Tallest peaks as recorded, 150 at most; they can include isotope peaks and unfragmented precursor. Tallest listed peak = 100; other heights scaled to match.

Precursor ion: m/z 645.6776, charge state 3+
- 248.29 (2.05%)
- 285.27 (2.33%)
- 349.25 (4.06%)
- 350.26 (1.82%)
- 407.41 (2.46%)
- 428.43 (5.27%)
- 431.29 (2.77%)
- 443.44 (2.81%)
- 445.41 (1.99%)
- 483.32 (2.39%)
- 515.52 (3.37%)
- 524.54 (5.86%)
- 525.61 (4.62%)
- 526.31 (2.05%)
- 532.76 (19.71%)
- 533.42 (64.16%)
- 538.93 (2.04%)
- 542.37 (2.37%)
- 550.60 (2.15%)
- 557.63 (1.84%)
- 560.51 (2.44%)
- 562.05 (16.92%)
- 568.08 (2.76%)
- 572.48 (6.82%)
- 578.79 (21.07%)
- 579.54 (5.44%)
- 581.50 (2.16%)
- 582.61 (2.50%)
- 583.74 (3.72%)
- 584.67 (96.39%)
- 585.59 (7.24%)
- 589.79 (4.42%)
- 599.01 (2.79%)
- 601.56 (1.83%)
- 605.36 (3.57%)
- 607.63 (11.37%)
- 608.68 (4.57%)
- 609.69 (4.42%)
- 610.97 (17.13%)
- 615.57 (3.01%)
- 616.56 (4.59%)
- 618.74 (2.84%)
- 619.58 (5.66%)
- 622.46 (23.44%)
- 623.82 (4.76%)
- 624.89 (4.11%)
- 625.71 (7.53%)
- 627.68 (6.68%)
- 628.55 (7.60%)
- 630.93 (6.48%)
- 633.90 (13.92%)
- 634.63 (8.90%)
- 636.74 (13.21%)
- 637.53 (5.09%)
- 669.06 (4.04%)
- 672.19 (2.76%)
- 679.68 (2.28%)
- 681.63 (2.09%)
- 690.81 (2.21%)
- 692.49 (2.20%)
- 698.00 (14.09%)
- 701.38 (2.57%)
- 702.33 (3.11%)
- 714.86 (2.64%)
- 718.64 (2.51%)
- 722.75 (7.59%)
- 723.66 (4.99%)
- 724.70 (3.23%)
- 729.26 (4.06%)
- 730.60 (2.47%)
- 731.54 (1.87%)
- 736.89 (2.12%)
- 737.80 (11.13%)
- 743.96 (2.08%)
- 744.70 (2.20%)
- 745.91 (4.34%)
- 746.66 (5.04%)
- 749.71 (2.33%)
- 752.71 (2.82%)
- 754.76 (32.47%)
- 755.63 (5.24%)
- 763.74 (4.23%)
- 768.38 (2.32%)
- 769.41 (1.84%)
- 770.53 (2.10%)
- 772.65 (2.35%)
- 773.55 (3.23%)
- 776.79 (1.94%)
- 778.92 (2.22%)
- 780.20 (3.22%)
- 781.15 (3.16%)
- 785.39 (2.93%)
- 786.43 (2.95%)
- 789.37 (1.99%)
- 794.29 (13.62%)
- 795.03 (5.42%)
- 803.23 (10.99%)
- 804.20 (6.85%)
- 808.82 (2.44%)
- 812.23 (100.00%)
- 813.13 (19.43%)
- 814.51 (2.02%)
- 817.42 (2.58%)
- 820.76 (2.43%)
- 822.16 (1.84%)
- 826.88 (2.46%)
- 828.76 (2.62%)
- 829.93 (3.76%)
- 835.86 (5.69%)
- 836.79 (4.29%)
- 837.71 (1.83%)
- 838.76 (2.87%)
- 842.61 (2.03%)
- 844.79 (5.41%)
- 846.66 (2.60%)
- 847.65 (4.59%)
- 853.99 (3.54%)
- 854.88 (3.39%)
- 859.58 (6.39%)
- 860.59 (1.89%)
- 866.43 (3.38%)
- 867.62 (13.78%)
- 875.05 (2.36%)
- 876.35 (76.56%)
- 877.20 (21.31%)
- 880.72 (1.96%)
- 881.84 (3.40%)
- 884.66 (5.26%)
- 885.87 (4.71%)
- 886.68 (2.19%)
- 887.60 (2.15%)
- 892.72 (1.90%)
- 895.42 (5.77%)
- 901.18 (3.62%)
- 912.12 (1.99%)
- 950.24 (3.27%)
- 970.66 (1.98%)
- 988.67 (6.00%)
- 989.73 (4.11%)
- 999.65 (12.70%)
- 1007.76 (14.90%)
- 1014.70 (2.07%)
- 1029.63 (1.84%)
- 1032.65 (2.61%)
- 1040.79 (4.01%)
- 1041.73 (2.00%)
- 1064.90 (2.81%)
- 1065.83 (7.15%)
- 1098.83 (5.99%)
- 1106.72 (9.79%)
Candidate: ALKDNGVDREDLFITTK (prob. 0.99)
Molecular formula: C84H139N23O29 | Precursor error: +0.0 ppm | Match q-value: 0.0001 | Protein match: Aldo/keto reductase family protein (NWMN_0672, A0A0H3K7I4) | Position in protein: 59-75 | Organism: Staphylococcus aureus | Residues the ladder does not order: A1-L2, G6-D8, R9-D11, L12-F13, T15-K17
Peak labels:
- y14^2+, 812.23
- y15^3+, 584.67
- y15^2+, 876.35
- y13^2+, 754.76
- y9^2+, 562.05
- b14^2+, 794.29
- b11^2+, 607.63
- b13^2+, 737.80
- y3, 349.25
- b5, 542.37

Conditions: organism=Staphylococcus aureus subsp. aureus str. Newman. Protease for the digest: trypsin. Spectra were acquired by CID fragmentation. Low-resolution MS/MS; allow 0.5 m/z on fragment masses.